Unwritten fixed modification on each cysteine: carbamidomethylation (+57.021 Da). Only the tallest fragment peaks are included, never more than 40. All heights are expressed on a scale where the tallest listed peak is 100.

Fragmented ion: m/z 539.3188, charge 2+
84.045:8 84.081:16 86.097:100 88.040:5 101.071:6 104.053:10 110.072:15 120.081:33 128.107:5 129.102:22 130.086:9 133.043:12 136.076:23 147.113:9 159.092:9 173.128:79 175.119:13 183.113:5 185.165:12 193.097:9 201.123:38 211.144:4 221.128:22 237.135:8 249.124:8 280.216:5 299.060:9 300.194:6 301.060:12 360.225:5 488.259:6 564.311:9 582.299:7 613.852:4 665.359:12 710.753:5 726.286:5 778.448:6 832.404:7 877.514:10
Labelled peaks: y1+ +K (147.113), y4+ +GGV (360.225), y6+ +GF (564.311), y7+ +T (665.359), y8+ +L (778.448), y9+ +V (877.514), b2+ +SI (201.123), b3+ +V (300.194), y1-H2O+ (129.102), y1-NH3+ (130.086), b2-H2O+ (183.113), a2+ (173.128), imm. K-NH3 (84.081), imm. L/I (86.097), imm. F (120.081)
Peptide: SIVLTGFGGVK
Probability correct: 0.99
Runners-up: n/a
Chemical formula: C50H84N12O14
Calculated mass: 1076.6230 Da
Share of listed intensity explained: 61%
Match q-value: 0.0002
From protein: Enoyl reductase (ER) domain-containing protein (RRG08_058311, A0AAE0YVF3)
Position in protein: 40-50
Neutral mass: 1076.623 Da

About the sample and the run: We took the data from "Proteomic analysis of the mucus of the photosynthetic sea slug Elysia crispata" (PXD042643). The sample comes from Elysia crispata. Recorded for this sample: material: mucus; time: adult. Digestion enzyme: trypsin. Data were collected with HCD fragmentation on Q Exactive.